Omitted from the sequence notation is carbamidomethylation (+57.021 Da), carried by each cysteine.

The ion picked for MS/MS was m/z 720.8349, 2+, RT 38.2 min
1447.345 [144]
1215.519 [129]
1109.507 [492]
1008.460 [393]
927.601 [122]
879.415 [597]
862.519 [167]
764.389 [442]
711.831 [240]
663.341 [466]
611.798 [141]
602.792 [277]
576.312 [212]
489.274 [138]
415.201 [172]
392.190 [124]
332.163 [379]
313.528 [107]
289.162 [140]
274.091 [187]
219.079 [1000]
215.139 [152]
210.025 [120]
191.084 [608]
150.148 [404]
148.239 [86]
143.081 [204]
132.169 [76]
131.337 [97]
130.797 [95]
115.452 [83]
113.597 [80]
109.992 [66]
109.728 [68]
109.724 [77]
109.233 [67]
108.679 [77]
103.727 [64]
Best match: SMLTEDTSSSINR (almost certain)
Modifications: none
Formula: C56H97N17O25S
Calculated mass: 1439.6562 Da
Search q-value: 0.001
Stretches of unproven order: S1-M2, S10-I11, N12-R13
Ions assigned: 289.162 y2; 489.274 y4; 576.312 y5; 663.341 y6; 764.389 y7; 879.415 y8; 1008.460 y9; 1109.507 y10; 611.798 y11++; 219.079 b2; 332.163 b3; 602.792 y11-H2O++; 415.201 b4-H2O; 191.084 a2; 711.831 precursor-H2O++; 215.139 LT internal

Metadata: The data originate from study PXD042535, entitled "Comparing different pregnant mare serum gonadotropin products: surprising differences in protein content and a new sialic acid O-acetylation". The sample under study is from Equus caballus. The study compares the protein composition and the site-specific N-glycosylation of four commercial pregnant mare serum gonadotropin (equine chorionic gonadotropin) products by proteomics. Each product is one run, analysed for protein identification and glycopeptides. 50 µg of each product digested by modified FASP (3K MWCO filter, DTT reduction, iodoacetamide alkylation) with trypsin or GluC for 16 h, C18 ZipTip desalting; LC-MS/MS on Q Exactive. Conditions of this sample: material: pregnant mare serum gonadotropin product; product: company C. Digested with trypsin. Instrument | Q Exactive.